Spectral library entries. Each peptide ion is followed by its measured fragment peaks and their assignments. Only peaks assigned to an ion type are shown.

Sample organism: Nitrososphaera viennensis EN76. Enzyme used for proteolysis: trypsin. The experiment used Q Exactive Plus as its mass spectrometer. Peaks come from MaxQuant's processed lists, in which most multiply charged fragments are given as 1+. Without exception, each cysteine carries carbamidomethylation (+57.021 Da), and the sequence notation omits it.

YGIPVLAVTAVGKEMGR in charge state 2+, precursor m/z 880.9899
mz: 136.076, i: 30, ann: immonium Y
mz: 169.134, i: 19, ann: internal-PV-CO
mz: 197.128, i: 39, ann: internal-PV
mz: 221.092, i: 10, ann: b2
mz: 310.213, i: 24, ann: internal-IPV
mz: 367.234, i: 11, ann: internal-GIPV
mz: 381.250, i: 12, ann: internal-PVLA
mz: 643.383, i: 7, ann: b6
mz: 677.340, i: 17, ann: y6
mz: 714.400, i: 100, ann: y14++
mz: 776.415, i: 31, ann: y7
mz: 847.448, i: 21, ann: y8
mz: 948.493, i: 63, ann: y9
mz: 1047.570, i: 62, ann: y10
mz: 1118.596, i: 59, ann: y11
mz: 1231.685, i: 13, ann: y12
mz: 1427.802, i: 36, ann: y14
mz: 1760.978, i: 38, ann: precursor
Reliability: 99%